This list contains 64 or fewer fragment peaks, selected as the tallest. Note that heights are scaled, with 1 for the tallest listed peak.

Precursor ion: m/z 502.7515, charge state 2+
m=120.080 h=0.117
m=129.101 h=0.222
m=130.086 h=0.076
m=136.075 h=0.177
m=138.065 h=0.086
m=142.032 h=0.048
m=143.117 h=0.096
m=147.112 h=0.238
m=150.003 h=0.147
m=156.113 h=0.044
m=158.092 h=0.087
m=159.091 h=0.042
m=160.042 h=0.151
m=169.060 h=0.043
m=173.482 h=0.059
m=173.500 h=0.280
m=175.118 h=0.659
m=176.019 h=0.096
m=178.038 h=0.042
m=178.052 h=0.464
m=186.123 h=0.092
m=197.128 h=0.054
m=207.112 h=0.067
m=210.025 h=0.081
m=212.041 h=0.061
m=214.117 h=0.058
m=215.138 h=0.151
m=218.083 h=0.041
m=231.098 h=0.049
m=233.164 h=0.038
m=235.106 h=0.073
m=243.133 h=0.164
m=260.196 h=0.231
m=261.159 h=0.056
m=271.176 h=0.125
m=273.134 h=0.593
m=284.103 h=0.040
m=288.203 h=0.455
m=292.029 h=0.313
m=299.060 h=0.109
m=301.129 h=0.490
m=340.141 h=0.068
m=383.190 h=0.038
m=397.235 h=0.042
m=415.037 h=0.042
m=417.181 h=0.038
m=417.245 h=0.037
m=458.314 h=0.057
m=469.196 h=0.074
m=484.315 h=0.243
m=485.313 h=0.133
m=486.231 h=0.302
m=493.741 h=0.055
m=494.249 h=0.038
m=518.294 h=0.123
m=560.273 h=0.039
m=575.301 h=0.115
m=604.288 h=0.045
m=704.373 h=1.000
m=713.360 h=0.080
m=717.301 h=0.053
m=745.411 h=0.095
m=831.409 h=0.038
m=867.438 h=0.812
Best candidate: HYWTELR
Confidence in the match: 0.99
Modifications: none
Molecular formula: C47H65N13O12
Calculated monoisotopic mass: 1003.4876 Da
Precursor error: +0.9 ppm
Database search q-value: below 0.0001
Taxon: Mus musculus
Order not shown by the fragments: none
Annotation:
m=120.080 h=0.117 = ?
m=129.101 h=0.222 = ?
m=130.086 h=0.076 = ?
m=136.075 h=0.177 = immonium Y
m=138.065 h=0.086 = ?
m=142.032 h=0.048 = ?
m=143.117 h=0.096 = ?
m=147.112 h=0.238 = ?
m=150.003 h=0.147 = ?
m=156.113 h=0.044 = ?
m=158.092 h=0.087 = y1-NH3
m=159.091 h=0.042 = immonium W
m=160.042 h=0.151 = ?
m=169.060 h=0.043 = ?
m=173.482 h=0.059 = ?
m=173.500 h=0.280 = ?
m=175.118 h=0.659 = y1
m=176.019 h=0.096 = ?
m=178.038 h=0.042 = ?
m=178.052 h=0.464 = ?
m=186.123 h=0.092 = ?
m=197.128 h=0.054 = ?
m=207.112 h=0.067 = ?
m=210.025 h=0.081 = ?
m=212.041 h=0.061 = ?
m=214.117 h=0.058 = ?
m=215.138 h=0.151 = int EL-CO
m=218.083 h=0.041 = ?
m=231.098 h=0.049 = int TE
m=233.164 h=0.038 = ?
m=235.106 h=0.073 = ?
m=243.133 h=0.164 = int EL
m=260.196 h=0.231 = ?
m=261.159 h=0.056 = ?
m=271.176 h=0.125 = y2-NH3
m=273.134 h=0.593 = a2
m=284.103 h=0.040 = ?
m=288.203 h=0.455 = y2
m=292.029 h=0.313 = ?
m=299.060 h=0.109 = ?
m=301.129 h=0.490 = b2
m=340.141 h=0.068 = ?
m=383.190 h=0.038 = ?
m=397.235 h=0.042 = ?
m=415.037 h=0.042 = ?
m=417.181 h=0.038 = ?
m=417.245 h=0.037 = y3
m=458.314 h=0.057 = ?
m=469.196 h=0.074 = b3-H2O
m=484.315 h=0.243 = ?
m=485.313 h=0.133 = ?
m=486.231 h=0.302 = ?
m=493.741 h=0.055 = p-H2O²⁺
m=494.249 h=0.038 = ?
m=518.294 h=0.123 = y4
m=560.273 h=0.039 = ?
m=575.301 h=0.115 = ?
m=604.288 h=0.045 = ?
m=704.373 h=1.000 = y5
m=713.360 h=0.080 = ?
m=717.301 h=0.053 = b5
m=745.411 h=0.095 = ?
m=831.409 h=0.038 = ?
m=867.438 h=0.812 = y6

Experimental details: Sample: Mus musculus. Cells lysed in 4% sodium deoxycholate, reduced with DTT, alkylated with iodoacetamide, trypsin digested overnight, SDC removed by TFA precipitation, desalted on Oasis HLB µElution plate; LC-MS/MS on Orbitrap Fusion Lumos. Peptides were generated by digestion with trypsin. Acquired on Orbitrap Fusion Lumos with HCD.